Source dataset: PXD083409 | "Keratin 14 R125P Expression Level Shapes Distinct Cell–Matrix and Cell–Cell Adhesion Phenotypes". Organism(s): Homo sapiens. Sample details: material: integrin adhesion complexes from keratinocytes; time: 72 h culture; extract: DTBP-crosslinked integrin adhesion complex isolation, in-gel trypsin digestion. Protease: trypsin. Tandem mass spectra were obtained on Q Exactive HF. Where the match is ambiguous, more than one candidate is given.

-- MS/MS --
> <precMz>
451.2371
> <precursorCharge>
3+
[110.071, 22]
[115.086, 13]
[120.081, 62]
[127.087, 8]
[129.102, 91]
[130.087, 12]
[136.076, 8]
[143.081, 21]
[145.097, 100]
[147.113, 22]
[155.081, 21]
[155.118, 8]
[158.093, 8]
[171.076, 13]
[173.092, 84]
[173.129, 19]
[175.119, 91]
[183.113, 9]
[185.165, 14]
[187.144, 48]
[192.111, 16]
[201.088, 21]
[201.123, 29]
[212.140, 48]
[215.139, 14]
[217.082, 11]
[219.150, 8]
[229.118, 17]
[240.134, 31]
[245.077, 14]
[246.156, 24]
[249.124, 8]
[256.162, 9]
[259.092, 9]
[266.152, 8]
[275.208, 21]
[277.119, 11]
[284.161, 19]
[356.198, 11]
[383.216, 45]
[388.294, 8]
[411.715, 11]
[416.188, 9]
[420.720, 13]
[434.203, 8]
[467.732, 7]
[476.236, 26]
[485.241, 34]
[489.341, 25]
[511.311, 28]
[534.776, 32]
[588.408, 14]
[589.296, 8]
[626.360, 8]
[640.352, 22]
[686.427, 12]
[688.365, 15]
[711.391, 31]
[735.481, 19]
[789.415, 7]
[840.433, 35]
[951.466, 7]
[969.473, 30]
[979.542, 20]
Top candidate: T(-18.01)SLVEEAEKHAR (45%); alternatively TS(-18.01)LVEEAEKHAR (40%)
Positional isomers that this scan does not fully resolve.
Species: Homo sapiens
Neutral mass: 1350.689 Da
Peak identities for the leading candidate:
175.119: y1+
246.156: y2+
383.216: y3+
192.111: y3++
511.311: y4+
256.162: y4++
640.352: y5+
711.391: y6+
356.198: y6++
840.433: y7+
420.720: y7++
534.776: y9++
171.076: b2+
284.161: b3+
589.296: b11++
158.093: y1-NH3+
411.715: y7-H2O++
266.152: b3-H2O+
143.081: a2+
110.071: immonium H